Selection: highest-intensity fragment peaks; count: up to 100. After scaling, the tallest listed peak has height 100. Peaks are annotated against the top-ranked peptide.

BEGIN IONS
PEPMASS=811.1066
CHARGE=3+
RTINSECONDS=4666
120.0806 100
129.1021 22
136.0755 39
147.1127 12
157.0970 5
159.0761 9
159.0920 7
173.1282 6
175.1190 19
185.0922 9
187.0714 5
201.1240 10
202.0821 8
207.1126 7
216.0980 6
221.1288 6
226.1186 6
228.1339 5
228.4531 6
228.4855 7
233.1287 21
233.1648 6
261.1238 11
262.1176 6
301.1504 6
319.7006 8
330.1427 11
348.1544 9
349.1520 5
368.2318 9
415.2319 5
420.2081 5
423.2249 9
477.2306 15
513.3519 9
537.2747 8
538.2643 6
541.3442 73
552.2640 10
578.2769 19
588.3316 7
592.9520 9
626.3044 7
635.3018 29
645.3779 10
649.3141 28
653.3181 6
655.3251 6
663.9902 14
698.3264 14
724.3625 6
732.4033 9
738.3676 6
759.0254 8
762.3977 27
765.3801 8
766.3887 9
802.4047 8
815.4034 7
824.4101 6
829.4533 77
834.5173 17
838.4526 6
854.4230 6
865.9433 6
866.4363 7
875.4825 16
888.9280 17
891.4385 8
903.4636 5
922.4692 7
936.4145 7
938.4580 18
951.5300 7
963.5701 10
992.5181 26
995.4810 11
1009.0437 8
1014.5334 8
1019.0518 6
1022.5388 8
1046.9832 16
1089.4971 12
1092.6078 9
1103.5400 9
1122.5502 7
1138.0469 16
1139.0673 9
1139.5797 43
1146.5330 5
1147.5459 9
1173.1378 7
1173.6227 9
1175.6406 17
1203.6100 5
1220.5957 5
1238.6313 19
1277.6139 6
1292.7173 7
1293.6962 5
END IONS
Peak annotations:
175.1190	y1
645.3779	y5
732.4033	y6
829.4533	y7
415.2319	y7++
992.5181	y8
1139.5797	y9
541.3442	b5
319.7006	b6++
368.2318	b7++
834.5173	b8
963.5701	b9
1092.6078	b10
1292.7173	b12
1122.5502	y9-NH3
1175.6406	b11-H2O
588.3316	b11-H2O++
513.3519	a5
157.0970	internal-PS-CO
159.0761	internal-SA
173.1282	internal-TV-CO
185.0922	internal-PS
201.1240	internal-TV
233.1287	internal-YP-CO
261.1238	internal-YP
330.1427	internal-YPS-H2O
348.1544	internal-YPS
423.2249	internal-PPVE
552.2640	internal-PPVEE
655.3251	internal-PVEETV
120.0806	imm. F
136.0755	imm. Y
Ranked matches:
1. RSALIPPVEETVFYPSPYPIR | 99%
Modifications: none | Calculated mass: 2430.2947 Da | Error: +1.3 ppm | Intensity explained: 49% | Backbone bonds with an ion: 12 of 20 | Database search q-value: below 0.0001 | From protein: Presenilin-associated rhomboid-like protein, mitochondrial (PARL, Q9H300) | Protein positions: 76-96 | Taxon: Homo sapiens
Likely interfering peptide: SNTTSKPSHLVDAHTAEVNCLSFNPYSEFILATGSADK/5 at m/z 811.19, with y1 147.1127, b2 202.0821, y4 420.2081, y5 477.2306, y6 578.2769, y7 649.3141, y8 762.3977, y9 875.4825, y12 1238.6313

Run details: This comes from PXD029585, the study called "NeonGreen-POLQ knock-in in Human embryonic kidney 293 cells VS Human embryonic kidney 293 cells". Derived from Homo sapiens. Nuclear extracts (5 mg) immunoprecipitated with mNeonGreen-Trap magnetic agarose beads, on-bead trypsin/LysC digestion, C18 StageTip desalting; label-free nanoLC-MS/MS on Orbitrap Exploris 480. Proteins were digested with trypsin. Instrument = Orbitrap Exploris 480; fragmentation = HCD.